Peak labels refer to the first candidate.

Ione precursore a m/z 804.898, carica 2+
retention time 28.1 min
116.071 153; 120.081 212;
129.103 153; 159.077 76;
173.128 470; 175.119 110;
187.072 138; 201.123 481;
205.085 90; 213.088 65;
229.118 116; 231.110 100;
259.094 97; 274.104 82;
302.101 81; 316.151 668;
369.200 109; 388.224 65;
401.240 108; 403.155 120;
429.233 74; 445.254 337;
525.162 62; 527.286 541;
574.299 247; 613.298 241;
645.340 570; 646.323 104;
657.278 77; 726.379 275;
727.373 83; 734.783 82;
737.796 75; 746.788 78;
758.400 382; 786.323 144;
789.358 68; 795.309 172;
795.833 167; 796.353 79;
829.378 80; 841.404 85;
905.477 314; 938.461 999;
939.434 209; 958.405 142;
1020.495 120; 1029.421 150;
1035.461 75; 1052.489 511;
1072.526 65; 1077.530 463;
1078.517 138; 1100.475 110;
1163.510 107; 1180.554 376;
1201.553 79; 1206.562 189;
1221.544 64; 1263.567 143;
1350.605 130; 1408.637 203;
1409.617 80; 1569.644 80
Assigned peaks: {"y5": 613.30, "y6 +I": 726.38, "y7 +D": 841.40, "y8 +P": 938.46, "y9 +N": 1052.49, "y10 +Q": 1180.55, "b2 +TV": 201.12, "b3 +D": 316.15, "b4 +I": 429.23, "y9-NH3": 1035.46, "a2": 173.13, "a4": 401.24}
Likeliest peptide: TVDIQNPDITSSRY, probability 0.99
Elemental formula: C68H109N19O26; Calculated monoisotopic mass: 1607.7791 Da; Matched intensity: 36%; Source protein: Actin nucleation-promoting factor WAS (WAS, P42768); Residues: 199-212; Taxon: Homo sapiens; Neutral mass: 1607.781 Da

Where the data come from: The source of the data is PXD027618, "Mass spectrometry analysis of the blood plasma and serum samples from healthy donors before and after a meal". The sample was prepared from Homo sapiens. Protease: none. Acquisition instrument: Q Exactive HF.